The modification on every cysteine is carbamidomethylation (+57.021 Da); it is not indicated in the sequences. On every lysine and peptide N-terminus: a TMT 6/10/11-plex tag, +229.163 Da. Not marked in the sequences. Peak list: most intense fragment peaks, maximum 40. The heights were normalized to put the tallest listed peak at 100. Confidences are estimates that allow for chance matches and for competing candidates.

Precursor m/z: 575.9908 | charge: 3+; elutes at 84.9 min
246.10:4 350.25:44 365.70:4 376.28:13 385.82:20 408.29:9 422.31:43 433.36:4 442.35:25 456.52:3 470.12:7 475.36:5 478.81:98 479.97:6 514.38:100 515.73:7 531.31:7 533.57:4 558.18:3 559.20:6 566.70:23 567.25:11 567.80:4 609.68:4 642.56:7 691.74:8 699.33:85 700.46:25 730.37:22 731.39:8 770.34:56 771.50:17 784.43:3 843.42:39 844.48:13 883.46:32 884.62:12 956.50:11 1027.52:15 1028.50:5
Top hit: AWENIIAPQLDAR (0.90)
Mods: only the fixed ones
Molecular formula: C75[13C]4H125N20[15N]O22
Theoretical neutral mass: 1724.9413 Da
Bonds covered: 5 of 12
Source protein: Molybdenum cofactor biosynthesis protein B (moaB, P0AF00)
Fragment annotation:
246.10 4 y2
350.25 44 y6²⁺
365.70 4 b4²⁺
376.28 13 ?
385.82 20 y7²⁺
408.29 9 ?
422.31 43 b5²⁺
433.36 4 y8-H2O²⁺
442.35 25 y8²⁺
456.52 3 ?
470.12 7 ?
475.36 5 ?
478.81 98 b6²⁺
479.97 6 ?
514.38 100 b7²⁺
515.73 7 ?
531.31 7 ?
533.57 4 ?
558.18 3 ?
559.20 6 ?
566.70 23 ?
567.25 11 ?
567.80 4 ?
609.68 4 ?
642.56 7 ?
691.74 8 ?
699.33 85 y6
700.46 25 y6 isotope
730.37 22 b4
731.39 8 b4 isotope
770.34 56 y7
771.50 17 y7 isotope
784.43 3 ?
843.42 39 b5
844.48 13 b5 isotope
883.46 32 y8
884.62 12 y8 isotope
956.50 11 b6
1027.52 15 b7
1028.50 5 b7 isotope

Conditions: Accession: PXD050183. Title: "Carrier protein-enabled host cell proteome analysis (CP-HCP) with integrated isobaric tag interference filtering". The sample was obtained from Escherichia coli. The sample: strain: DH5-alpha; material: cell lysate digest; medium: LB broth. Protease for the digest: trypsin. Mass spectrometer Orbitrap Fusion, fragmentation CID. Fragment masses are of low resolution, good to about 0.5 m/z.